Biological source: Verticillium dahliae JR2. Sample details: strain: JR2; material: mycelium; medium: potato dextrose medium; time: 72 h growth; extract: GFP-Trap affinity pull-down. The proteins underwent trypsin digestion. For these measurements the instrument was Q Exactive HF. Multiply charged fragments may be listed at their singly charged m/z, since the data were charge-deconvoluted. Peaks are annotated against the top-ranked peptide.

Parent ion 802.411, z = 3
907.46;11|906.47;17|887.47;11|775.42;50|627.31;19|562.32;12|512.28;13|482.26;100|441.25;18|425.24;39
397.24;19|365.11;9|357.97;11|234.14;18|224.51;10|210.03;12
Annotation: y2 at 234.14; a4 at 397.24; b4 at 425.24; int. PPFV at 441.25; b5 at 482.26; int. PPFVA at 512.28; y6 at 562.32; y9 at 775.42; y10 at 906.47
Candidate sequences: {"[-17.0265]-QTVLGMPPFVADFLMGGVSAAVSK": "high"}
Calculated monoisotopic mass: 2404.2171 Da; Species: Verticillium dahliae; Order taken from the database: Q1-L4, M6-L14, G16-V18, S19-V22, S23-K24